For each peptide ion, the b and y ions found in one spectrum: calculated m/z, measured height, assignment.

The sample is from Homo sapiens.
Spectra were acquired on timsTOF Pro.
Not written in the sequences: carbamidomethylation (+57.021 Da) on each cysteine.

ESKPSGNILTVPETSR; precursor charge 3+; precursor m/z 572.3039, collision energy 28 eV
442.230,39 b4
492.241,42 y4
589.294,100 y5
688.362,49 y6
700.326,23 b7
789.410,44 y7
813.410,20 b8
902.494,41 y8

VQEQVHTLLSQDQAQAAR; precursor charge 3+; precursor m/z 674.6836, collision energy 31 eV
228.134,51 b2
246.156,36 y2
317.193,64 y3
357.177,47 b3
411.709,67 b7^2
444.220,44 y8^2
445.252,100 y4
468.251,57 b8^2
485.235,13 b4
487.736,79 y9^2
516.289,75 y5
524.793,38 b9^2
544.278,20 y10^2
568.309,46 b10^2
584.304,28 b5
600.820,39 y11^2
632.338,39 b11^2
644.347,92 y6
689.852,20 b12^2
719.873,45 y13^2
721.363,35 b6
753.881,29 b13^2
759.374,99 y7
769.408,31 y14^2
789.400,43 b14^2
822.410,37 b7
833.437,36 y15^2
853.429,28 b15^2
887.433,78 y8
888.947,99 b16^2
897.958,100 y16^2
924.466,6 b17^2
935.495,29 b8
961.988,82 y17^2
974.465,83 y9
1048.579,30 b9
1087.549,29 y10
1135.611,28 b10
1200.633,6 y11
1301.681,21 y12
1438.740,6 y13
1506.755,17 b13

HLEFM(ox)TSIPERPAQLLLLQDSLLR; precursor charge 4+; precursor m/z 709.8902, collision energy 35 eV
251.150,18 b2
337.652,26 b5^2
380.193,15 b3
388.176,14 b6^2
401.287,10 y3
422.748,16 y7^2
479.290,14 y8^2
488.319,17 y4
527.261,11 b4
603.346,22 y5
674.297,12 b5
679.332,13 b11^2
731.405,100 y6
763.377,10 b13^2
775.344,9 b6
827.406,24 b14^2
844.489,28 y7
862.376,12 b7
883.948,31 b15^2
931.547,34 y16^2
940.490,18 b16^2
957.573,17 y8
975.460,11 b8
988.089,12 y17^2
997.032,17 b17^2
1031.605,3 y18^2
1053.574,10 b18^2
1070.657,12 y9
1082.128,13 y19^2
1357.657,3 b11
1479.889,9 y13

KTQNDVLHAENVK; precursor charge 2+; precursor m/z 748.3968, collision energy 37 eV
230.150,15 b2
246.181,19 y2
358.208,20 b3
360.224,20 y3
472.251,15 b4
489.267,29 y4
560.304,74 y5
587.278,47 b5
686.347,17 b6
697.363,100 y6
799.431,23 b7
810.447,36 y7
909.515,44 y8
936.490,30 b8
1007.527,19 b9
1024.542,5 y9
1136.569,14 b10
1138.585,19 y10
1250.612,7 b11
1266.644,5 y11
1349.681,12 b12
1367.691,6 y12